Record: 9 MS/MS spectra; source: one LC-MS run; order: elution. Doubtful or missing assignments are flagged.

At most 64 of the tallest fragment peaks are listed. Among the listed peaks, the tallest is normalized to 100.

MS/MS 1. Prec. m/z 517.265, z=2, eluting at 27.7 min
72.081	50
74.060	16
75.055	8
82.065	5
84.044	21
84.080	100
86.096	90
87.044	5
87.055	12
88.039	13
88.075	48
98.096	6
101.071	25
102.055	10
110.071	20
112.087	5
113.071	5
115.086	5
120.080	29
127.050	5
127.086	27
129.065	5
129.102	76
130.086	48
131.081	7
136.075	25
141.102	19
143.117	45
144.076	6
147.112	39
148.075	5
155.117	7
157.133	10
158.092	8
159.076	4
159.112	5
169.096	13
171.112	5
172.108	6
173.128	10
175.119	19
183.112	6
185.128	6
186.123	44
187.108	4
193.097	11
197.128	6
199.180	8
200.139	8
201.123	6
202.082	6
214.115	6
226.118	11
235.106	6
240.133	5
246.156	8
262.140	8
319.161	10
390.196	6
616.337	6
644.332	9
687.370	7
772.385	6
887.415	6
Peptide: (+57.02)-RPWFAGDK
ID confidence: uncertain, 50%
Alternatives: none close
Peak assignments: Imm-K-NH3 84.080, Imm-D 88.039, Imm-R-NH3 112.087, Imm-F 120.080, y1-H2O 129.102, y1-NH3 130.086, y1 147.112, y2 262.140, y3 319.161, y4 390.196, a4 616.337, b4 644.332, b6 772.385, b7 887.415

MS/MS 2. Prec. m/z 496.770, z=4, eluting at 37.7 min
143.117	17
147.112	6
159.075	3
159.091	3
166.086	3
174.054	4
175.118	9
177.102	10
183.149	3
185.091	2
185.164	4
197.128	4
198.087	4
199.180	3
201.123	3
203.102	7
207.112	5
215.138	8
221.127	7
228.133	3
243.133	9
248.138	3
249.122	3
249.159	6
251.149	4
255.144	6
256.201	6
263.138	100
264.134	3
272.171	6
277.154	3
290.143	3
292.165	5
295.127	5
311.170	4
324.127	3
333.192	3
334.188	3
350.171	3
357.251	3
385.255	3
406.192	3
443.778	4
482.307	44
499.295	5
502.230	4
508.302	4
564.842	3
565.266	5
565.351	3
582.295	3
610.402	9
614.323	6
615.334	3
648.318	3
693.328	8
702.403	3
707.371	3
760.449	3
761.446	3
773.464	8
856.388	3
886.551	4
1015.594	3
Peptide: (+57.02)-ALHGEQYLELYKPLPR
ID confidence: uncertain, 60%
Alternatives: ALH(+57.02)GEQYLELYKPLPR - outside chance, 10%
The site of the modification is ambiguous.
Peak assignments for the leading candidate: y1 175.118, y2-NH3 255.144, y2 272.171, internal HGE 324.127, y3 385.255, y7^2 443.778, y4 482.307, y8-H2O^2 499.295, y8^2 508.302, y9^2 564.842, b5 565.266, y5 610.402, b6 693.328, y6 773.464, b7 856.388, y7 886.551, y8 1015.594

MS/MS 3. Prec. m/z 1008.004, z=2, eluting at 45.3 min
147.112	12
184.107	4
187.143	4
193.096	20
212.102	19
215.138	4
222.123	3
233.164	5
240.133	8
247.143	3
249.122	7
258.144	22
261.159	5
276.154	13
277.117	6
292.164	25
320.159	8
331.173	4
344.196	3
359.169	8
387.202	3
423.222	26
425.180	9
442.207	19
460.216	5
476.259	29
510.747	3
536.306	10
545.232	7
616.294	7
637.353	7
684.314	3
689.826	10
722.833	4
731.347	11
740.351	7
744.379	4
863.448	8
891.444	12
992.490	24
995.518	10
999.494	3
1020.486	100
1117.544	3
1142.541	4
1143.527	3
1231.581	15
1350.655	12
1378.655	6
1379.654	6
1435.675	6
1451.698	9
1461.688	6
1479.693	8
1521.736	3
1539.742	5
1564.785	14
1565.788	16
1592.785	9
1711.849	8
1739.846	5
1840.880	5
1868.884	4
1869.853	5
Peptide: (+57.02)-YVRPGGGFEPNFTLFEK
ID confidence: uncertain, 55%
Alternatives: none close
Peak assignments: y1 147.112, internal PN-CO 184.107, internal TL-CO 187.143, a1 193.096, internal PN 212.102, internal TL 215.138, internal LF-CO 233.164, internal FT 249.122, y2-H2O 258.144, internal LF 261.159, y2 276.154, internal FE 277.117, a2 292.164, b2 320.159, internal PNF 359.169, y3 423.222, internal PNFT 460.216, b3 476.259, b9^2 510.747, y4 536.306, internal PGGGFE 545.232, b11^2 616.294, y5 637.353, b12^2 689.826, b13-H2O^2 731.347, b13^2 740.351, b7 744.379, a8 863.448, b8 891.444, a9 992.490, y8 995.518, p-NH3^2 999.494, b9 1020.486, b10 1117.544, b11 1231.581, a12 1350.655, b12 1378.655, b12 M+1 1379.654, a13 1451.698, b13-H2O 1461.688, b13 1479.693, y14-H2O 1521.736, y14 1539.742, a14 1564.785, a14 M+1 1565.788, b14 1592.785, a15 1711.849, b15 1739.846, b16 1868.884

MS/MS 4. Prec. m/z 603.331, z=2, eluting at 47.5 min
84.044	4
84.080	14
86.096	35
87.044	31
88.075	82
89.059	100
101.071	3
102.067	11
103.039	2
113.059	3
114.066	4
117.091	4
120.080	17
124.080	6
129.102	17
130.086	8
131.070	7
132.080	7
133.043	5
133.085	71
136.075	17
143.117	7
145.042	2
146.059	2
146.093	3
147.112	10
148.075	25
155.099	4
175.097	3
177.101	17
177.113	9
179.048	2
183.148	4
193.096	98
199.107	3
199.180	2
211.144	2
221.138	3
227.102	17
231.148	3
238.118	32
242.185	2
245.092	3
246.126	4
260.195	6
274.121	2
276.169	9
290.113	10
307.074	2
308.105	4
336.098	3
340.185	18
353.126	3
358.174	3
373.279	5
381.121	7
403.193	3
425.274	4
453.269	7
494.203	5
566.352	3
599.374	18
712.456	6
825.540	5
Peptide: (+57.02)-YC(+57.02)LLPEILK
ID confidence: favoured, 75%
Alternatives: none close
Peak assignments: Imm-E-H2O 84.044, Imm-K-NH3 84.080, Imm-L/I 86.096, y1-H2O 129.102, y1-NH3 130.086, Imm-C(cam) 133.043, Imm-Y 136.075, y1 147.112, a1 193.096, y2-H2O 242.185, y2 260.195, internal LPE 340.185, a2 353.126, y3 373.279, b2 381.121, internal LLPE 453.269, b3 494.203, y5 599.374, y6 712.456, y7 825.540

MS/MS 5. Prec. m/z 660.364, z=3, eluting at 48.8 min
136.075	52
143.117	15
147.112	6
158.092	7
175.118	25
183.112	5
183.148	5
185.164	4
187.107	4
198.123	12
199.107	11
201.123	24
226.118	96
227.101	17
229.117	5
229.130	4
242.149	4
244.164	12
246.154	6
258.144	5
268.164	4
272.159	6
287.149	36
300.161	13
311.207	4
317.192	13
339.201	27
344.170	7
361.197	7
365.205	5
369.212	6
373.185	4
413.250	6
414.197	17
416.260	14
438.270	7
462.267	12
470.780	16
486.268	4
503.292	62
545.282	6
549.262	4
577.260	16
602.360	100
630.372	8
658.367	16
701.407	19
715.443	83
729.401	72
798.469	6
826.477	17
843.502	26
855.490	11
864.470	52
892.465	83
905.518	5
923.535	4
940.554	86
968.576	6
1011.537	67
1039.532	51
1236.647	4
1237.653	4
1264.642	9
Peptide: (+57.02)-FRPSIAYFPQIVSVAAR
ID confidence: favoured, 70%
Alternatives: none close
Peak assignments: Imm-Y 136.075, y1-NH3 158.092, y1 175.118, internal SI-H2O 183.112, internal VS 187.107, internal PQ-CO 198.123, internal SI 201.123, internal PQ 226.118, y2-NH3 229.130, internal QI 242.149, y2 246.154, internal SVA 258.144, internal SIA 272.159, y3 317.192, internal PQI 339.201, b2-NH3 344.170, b2 361.197, b6^2 365.205, internal PSIA 369.212, internal FPQ 373.185, y8-H2O^2 413.250, y4 416.260, internal PQIV 438.270, y9-NH3^2 462.267, y9^2 470.780, y5-NH3 486.268, y5 503.292, b4 545.282, y6 602.360, a5 630.372, b5 658.367, a6 701.407, y7 715.443, b6 729.401, y8-NH3 826.477, y8 843.502, a7 864.470, b7 892.465, y9-NH3 923.535, y9 940.554, a8 1011.537, b8 1039.532, a10 1236.647, a10 M+1 1237.653, b10 1264.642

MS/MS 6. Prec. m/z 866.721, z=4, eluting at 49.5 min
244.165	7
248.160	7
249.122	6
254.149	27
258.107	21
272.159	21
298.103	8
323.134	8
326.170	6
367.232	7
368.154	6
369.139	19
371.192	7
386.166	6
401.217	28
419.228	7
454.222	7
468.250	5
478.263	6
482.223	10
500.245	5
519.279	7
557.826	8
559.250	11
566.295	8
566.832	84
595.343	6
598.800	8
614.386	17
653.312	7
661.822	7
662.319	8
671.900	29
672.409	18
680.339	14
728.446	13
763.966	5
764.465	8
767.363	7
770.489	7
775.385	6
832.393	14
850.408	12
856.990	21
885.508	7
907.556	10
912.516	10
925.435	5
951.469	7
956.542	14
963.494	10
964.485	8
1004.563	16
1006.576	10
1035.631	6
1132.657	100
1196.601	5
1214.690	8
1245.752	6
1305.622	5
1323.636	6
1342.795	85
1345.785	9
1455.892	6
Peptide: (+57.02)-LTFFNSTLNTSGLVAQGEALPIPGAHRPGLVTK
ID confidence: favoured, 75%
Alternatives: none close
Peak assignments: a2 244.165, y2 248.160, internal TF 249.122, b2-H2O 254.149, internal GEA 258.107, b2 272.159, internal PGLV 367.232, internal GEAL 371.192, internal AQGE 386.166, b3-H2O 401.217, b3 419.228, internal PGAHR 519.279, y11-H2O^2 557.826, b4 566.295, y11^2 566.832, y6 614.386, b5-H2O 662.319, y13^2 671.900, b5 680.339, y14^2 728.446, y15^2 763.966, y15^2 M+1 764.465, b6 767.363, y7 770.489, b7-H2O 850.408, y17^2 856.990, y8 907.556, y18-NH3^2 912.516, y19^2 956.542, b8-H2O 963.494, b8-NH3 964.485, y11 1132.657, b10 1196.601, y12 1245.752, b12-NH3 1323.636, y13 1342.795, y14 1455.892

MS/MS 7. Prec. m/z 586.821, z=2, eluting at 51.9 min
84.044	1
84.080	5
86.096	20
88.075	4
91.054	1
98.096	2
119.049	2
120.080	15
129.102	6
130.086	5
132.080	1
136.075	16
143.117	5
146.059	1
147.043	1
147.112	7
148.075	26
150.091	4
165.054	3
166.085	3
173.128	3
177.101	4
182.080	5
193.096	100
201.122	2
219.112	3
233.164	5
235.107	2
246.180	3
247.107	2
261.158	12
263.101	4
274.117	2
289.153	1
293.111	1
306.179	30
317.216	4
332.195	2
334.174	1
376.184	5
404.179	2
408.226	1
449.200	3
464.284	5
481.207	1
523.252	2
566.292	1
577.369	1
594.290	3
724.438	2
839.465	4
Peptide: (+57.02)-YLDFIFAVK
ID confidence: favoured, 70%
Alternatives: none close
Peak assignments: Imm-K-NH3 84.080, Imm-L/I 86.096, Imm-F 120.080, y1-H2O 129.102, y1-NH3 130.086, Imm-Y 136.075, y1 147.112, a1 193.096, internal FA 219.112, internal FI-CO 233.164, internal DF-CO 235.107, y2 246.180, internal FI 261.158, internal DF 263.101, a2 306.179, y3 317.216, internal IFA 332.195, b2 334.174, internal LDF 376.184, internal FIF 408.226, b3 449.200, y4 464.284, internal DFIF 523.252, y5 577.369, y6 724.438, y7 839.465

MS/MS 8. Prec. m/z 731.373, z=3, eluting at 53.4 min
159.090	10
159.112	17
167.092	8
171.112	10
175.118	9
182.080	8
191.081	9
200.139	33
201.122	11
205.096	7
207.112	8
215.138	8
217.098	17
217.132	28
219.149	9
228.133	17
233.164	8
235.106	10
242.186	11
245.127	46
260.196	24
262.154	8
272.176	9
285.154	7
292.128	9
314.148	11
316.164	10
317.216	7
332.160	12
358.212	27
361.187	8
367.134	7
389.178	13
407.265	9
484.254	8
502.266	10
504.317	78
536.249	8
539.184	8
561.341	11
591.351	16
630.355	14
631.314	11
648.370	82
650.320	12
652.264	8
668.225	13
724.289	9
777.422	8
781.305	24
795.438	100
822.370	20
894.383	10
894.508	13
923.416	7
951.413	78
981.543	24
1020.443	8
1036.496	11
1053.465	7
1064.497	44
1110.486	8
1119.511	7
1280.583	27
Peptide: (+57.02)-AVIGDHGDEIFSVFGSPFLK
ID confidence: favoured, 70%
Alternatives: none close
Peak assignments: internal IG 171.112, a2 200.139, internal FG 205.096, internal FS-CO 207.112, internal FS-H2O 217.098, internal PF-CO 217.132, b2 228.133, internal FS 235.106, y2-H2O 242.186, internal PF 245.127, y2 260.196, internal FGS 292.128, internal SPF-H2O 314.148, internal SPF 332.160, internal PFL 358.212, internal GDHG 367.134, internal FGSP 389.178, y3 407.265, y4 504.317, y5 591.351, y6-H2O 630.355, y6 648.370, b6 650.320, y7-H2O 777.422, y7 795.438, b8 822.370, y8 894.508, a9 923.416, b9 951.413, y9 981.543, a10 1036.496, b10 1064.497, b12-H2O 1280.583

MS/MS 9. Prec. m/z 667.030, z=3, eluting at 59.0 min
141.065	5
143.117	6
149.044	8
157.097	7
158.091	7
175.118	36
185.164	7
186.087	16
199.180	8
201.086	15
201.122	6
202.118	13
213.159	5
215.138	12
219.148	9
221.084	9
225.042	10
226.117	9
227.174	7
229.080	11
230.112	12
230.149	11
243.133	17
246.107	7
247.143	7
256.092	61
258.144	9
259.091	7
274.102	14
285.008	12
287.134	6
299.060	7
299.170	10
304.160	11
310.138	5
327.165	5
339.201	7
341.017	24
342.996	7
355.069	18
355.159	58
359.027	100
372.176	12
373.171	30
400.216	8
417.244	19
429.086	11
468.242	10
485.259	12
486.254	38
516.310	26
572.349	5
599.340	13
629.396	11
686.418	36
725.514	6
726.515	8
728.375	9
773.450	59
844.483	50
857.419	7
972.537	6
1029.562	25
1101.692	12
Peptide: (+57.02)-DTVLLEELGQASGLVLER
ID confidence: favoured, 70%
Alternatives: none close
Peak assignments: y1-NH3 158.091, y1 175.118, internal VL-CO 185.164, internal GQ 186.087, internal LL-CO 199.180, internal TV 201.122, internal VL 213.159, internal LE-CO 215.138, internal LL 227.174, internal LE 243.133, a2 246.107, b2-H2O 256.092, internal SGL 258.144, internal EE 259.091, b2 274.102, y2-NH3 287.134, internal LGQ 299.170, y2 304.160, b3-H2O 355.159, internal LEE 372.176, b3 373.171, y3-NH3 400.216, y3 417.244, b4-H2O 468.242, internal LLEE 485.259, b4 486.254, y4 516.310, b5 599.340, y5 629.396, y6 686.418, b6 728.375, y7 773.450, y8 844.483, b7 857.419, y9 972.537, y10 1029.562

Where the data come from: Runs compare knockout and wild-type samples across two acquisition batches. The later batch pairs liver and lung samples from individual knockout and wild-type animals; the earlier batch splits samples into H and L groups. The sample: genotype: wild type. Cleaved with trypsin. Fragmented using HCD.